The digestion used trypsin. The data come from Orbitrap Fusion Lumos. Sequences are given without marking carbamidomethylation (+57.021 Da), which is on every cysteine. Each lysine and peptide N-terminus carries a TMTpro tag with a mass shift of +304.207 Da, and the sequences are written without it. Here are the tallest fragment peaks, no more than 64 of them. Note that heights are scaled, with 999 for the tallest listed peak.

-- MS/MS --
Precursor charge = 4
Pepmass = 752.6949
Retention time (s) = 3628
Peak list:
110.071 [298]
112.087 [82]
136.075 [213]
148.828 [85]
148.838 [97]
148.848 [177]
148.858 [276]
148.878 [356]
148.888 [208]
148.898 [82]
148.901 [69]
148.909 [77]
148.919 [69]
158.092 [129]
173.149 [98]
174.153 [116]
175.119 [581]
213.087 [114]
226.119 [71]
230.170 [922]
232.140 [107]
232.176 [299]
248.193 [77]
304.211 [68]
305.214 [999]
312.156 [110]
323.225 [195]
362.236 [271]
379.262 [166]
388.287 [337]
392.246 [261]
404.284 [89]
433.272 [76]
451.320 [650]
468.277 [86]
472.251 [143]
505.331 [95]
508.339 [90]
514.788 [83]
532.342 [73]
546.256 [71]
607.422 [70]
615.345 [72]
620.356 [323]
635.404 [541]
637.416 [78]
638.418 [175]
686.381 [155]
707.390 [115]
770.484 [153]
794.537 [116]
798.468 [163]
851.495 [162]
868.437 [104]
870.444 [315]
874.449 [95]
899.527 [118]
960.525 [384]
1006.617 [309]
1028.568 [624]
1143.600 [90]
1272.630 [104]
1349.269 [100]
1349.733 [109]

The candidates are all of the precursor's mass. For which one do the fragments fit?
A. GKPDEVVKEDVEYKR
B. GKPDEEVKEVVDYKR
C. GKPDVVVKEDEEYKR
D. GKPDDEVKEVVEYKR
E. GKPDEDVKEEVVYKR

Chosen: C (GKPDVVVKEDEEYKR).

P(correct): 0.99
Peak assignments:
175.119 y1
607.422 y2
304.211 y2^2
770.484 y3
899.527 y4
1028.568 y5
514.788 y5^2
1143.600 y6
1272.630 y7
362.236 b1
794.537 b2
1006.617 b4
158.092 y1-NH3
312.156 internal PDV
112.087 R-NH3 immonium
136.075 Y immonium
305.214 whole tag